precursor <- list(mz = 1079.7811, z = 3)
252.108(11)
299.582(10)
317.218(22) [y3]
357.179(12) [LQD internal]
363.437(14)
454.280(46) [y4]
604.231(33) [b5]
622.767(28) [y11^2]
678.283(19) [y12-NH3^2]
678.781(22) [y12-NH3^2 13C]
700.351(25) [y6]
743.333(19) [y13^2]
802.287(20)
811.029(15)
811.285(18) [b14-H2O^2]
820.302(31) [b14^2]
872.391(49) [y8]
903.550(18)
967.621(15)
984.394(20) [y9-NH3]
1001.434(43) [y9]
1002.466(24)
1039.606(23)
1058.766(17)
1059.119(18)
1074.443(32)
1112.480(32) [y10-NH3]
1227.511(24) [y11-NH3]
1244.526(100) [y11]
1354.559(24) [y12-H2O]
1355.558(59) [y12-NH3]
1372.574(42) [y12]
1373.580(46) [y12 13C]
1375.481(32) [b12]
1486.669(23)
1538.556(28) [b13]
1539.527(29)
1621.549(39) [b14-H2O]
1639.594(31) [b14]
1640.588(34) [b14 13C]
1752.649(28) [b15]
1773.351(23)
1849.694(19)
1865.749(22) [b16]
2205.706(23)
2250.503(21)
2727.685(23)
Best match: [Gln->pyro-Glu]-QEFDTM[Oxidation]EDHAGDYTLLQDQEGDMDHGLK, 90%
Share of listed intensity explained: 71%
Bond coverage: 12 of 27
Source protein: Microtubule-associated protein tau (Mapt, P10637)
Protein positions: 6-33

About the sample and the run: Organism: Mus musculus. The sample: material: brain tryptic digest; dose: 100 ng peptide injected. Protease used: trypsin. The instrument was Q Exactive, and the fragmentation method was HCD.